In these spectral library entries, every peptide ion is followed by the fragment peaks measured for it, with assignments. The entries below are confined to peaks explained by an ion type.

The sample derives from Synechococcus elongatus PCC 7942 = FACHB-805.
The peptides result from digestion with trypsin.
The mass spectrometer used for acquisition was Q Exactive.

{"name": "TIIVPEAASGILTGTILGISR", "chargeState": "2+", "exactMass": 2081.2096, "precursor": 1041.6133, "masses": [175.12, 185.16, 187.14, 199.11, 213.16, 215.14, 227.10, 262.15, 298.14, 328.22, 369.18, 427.29, 432.26, 456.21, 545.34, 816.49, 917.54, 1030.62, 1143.70, 1200.73, 1287.76, 1358.80, 1429.85, 1655.93, 1754.99], "heights": [6, 5, 45, 8, 3, 100, 13, 6, 17, 52, 10, 4, 6, 4, 6, 7, 11, 16, 5, 11, 14, 8, 8, 65, 4], "ann": ["y1", "int. IV-CO", "a2", "int. PE-CO", "int. IV", "b2", "int. PE", "y2", "int. PEA", "b3", "int. PEAA", "b4", "y4", "int. PEAAS", "y5", "y8", "y9", "y10", "y11", "y12", "y13", "y14", "y15", "y17", "y18"]}
Match confidence: confident

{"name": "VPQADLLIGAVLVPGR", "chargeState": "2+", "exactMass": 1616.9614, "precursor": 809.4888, "masses": [101.07, 169.13, 175.12, 197.13, 228.13, 242.15, 254.15, 297.16, 300.15, 307.18, 312.17, 315.13, 325.19, 329.19, 341.22, 396.22, 412.18, 428.26, 511.25, 525.27, 541.34, 638.35, 640.41, 711.45, 768.47, 881.56, 994.64, 1107.72, 1222.75, 1293.79], "heights": [42, 33, 39, 24, 16, 9, 7, 41, 11, 8, 24, 10, 12, 87, 8, 9, 64, 16, 20, 23, 16, 22, 11, 17, 100, 78, 44, 25, 27, 34], "ann": ["Q immonium", "a2", "y1", "b2", "int. GAV", "int. IGA", "int. VPG", "int. PQA", "int. ADL", "b3-H2O", "y3-NH3", "int. QAD", "b3", "y3", "int. IGAV", "b4", "int. PQAD", "y4", "b5", "int. PQADL", "y5", "int. PQADLL", "y6", "y7", "y8", "y9", "y10", "y11", "y12", "y13"]}
Match confidence: confident

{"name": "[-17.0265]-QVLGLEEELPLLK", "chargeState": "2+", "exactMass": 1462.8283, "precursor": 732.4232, "masses": [130.09, 260.20, 324.19, 324.23, 381.21, 470.33, 583.42, 970.54], "heights": [27, 28, 94, 31, 85, 100, 17, 32], "ann": ["y1-NH3", "y2", "b3", "int. LPL", "b4", "y4", "y5", "y8"]}
Match confidence: confident

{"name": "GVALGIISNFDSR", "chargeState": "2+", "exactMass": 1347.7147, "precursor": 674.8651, "masses": [112.09, 120.08, 129.10, 157.10, 158.09, 175.12, 228.13, 242.15, 262.15, 284.20, 313.22, 341.22, 355.23, 370.24, 371.23, 398.24, 638.29, 725.32, 838.40, 951.49, 1008.51, 1121.60, 1192.62], "heights": [9, 67, 70, 89, 13, 28, 100, 24, 92, 13, 6, 5, 6, 16, 11, 8, 11, 50, 76, 21, 78, 11, 5], "ann": ["R-NH3 immonium", "F immonium", "a2", "b2", "y1-NH3", "y1", "b3", "int. ALG", "y2", "int. VAL", "a4", "b4", "int. ALGI", "a5", "int. GIIS", "b5", "y5", "y6", "y7", "y8", "y9", "y10", "y11"]}
Match confidence: confident

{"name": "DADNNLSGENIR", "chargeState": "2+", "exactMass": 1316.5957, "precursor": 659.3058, "masses": [112.09, 158.09, 159.08, 169.06, 175.12, 187.07, 200.14, 228.13, 229.09, 230.08, 271.18, 284.09, 288.20, 301.11, 302.10, 344.12, 385.22, 388.15, 402.25, 415.16, 416.14, 513.16, 530.18, 531.29, 588.31, 626.24, 657.33, 675.34, 788.42, 885.44, 902.47, 999.48, 1016.51, 1114.50, 1131.53], "heights": [2, 4, 41, 2, 24, 34, 5, 4, 8, 14, 4, 5, 7, 6, 9, 4, 5, 5, 16, 2, 3, 9, 5, 4, 38, 3, 3, 100, 31, 5, 13, 4, 7, 4, 5], "ann": ["R-NH3 immonium", "y1-NH3", "a2", "b2-H2O", "y1", "b2", "int. NL-CO", "int. NL", "int. NN", "int. DN", "y2-NH3", "b3-H2O", "y2", "int. ADN", "b3", "int. DNN", "y3-NH3", "a4", "y3", "int. ADNN", "b4", "b5-NH3", "b5", "y4", "y5", "b6-NH3", "y6-H2O", "y6", "y7", "y8-NH3", "y8", "y9-NH3", "y9", "y10-NH3", "y10"]}
Match confidence: confident

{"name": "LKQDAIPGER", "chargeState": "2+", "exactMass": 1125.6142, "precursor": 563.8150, "masses": [101.07, 102.06, 112.09, 158.09, 175.12, 225.16, 242.19, 284.12, 315.13, 361.18, 370.24, 428.21, 434.22, 441.21, 458.24, 507.27, 571.32, 642.36, 757.38, 867.43, 868.42, 885.44], "heights": [8, 6, 8, 13, 74, 10, 30, 6, 19, 5, 16, 5, 12, 38, 100, 20, 14, 62, 61, 12, 22, 94], "ann": ["Q immonium", "E immonium", "R-NH3 immonium", "y1-NH3", "y1", "b2-NH3", "b2", "int. PGE", "int. QDA", "y3", "b3", "int. QDAI", "y8-H2O++", "y4-NH3", "y4", "y9++", "y5", "y6", "y7", "y8-H2O", "y8-NH3", "y8"]}
Match confidence: confident